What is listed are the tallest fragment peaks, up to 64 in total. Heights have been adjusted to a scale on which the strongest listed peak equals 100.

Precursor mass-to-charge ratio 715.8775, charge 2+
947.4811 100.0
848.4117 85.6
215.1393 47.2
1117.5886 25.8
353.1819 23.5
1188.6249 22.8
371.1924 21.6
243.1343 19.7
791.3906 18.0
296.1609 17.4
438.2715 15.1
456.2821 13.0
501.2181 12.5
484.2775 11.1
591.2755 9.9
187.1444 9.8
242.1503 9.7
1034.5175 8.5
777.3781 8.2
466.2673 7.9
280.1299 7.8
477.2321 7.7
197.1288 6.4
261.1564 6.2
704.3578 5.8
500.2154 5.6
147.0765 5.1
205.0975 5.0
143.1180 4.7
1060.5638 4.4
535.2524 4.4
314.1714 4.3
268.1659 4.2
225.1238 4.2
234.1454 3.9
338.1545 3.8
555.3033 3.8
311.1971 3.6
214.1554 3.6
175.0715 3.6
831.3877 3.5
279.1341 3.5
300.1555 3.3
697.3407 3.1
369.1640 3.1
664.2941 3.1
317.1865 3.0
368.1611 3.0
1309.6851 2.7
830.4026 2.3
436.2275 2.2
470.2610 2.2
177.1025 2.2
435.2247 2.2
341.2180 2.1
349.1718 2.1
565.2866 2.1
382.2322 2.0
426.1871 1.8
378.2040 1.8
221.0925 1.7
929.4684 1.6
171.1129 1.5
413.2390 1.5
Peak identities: 261.1564 y2 +NK; 477.2321 y4 +SE; 591.2755 y5 +N; 704.3578 y6 +L; 791.3906 y7 +S; 848.4117 y8 +G; 947.4811 y9 +V; 1060.5638 y10 +I; 1117.5886 y11 +G; 1188.6249 y12 +A; 243.1343 b2 +EL; 314.1714 b3 +A; 371.1924 b4 +G; 484.2775 b5 +I; 830.4026 y8-H2O; 831.3877 y8-NH3; 929.4684 y9-H2O; 225.1238 b2-H2O; 296.1609 b3-H2O; 353.1819 b4-H2O; 466.2673 b5-H2O; 215.1393 a2; 456.2821 a5; 143.1180 int. GI-CO; 171.1129 int. GI; 242.1503 int. LAG; 341.2180 int. AGIV
Ranking: {"ELAGIVGSLNSENK": "99%"}
Modifications: none
Molecular formula: C60H103N17O23
Explained intensity: 75%
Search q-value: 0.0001
Source protein: THUMP domain-containing protein 1 (Thumpd1, Q99J36)
Organism: Mus musculus
Precursor neutral mass: 1429.740 Da

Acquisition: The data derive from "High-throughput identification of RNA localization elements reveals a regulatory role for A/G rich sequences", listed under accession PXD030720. Organism of origin: Mus musculus. Sample conditions: material: RNA pull-down eluate from differentiated neuronal cell lysate; extract: desthiobiotinylated RNA affinity purification. Proteolytic enzyme: trypsin. Data were collected on Q Exactive HF. Peaks come from MaxQuant's processed lists, in which most multiply charged fragments are given as 1+.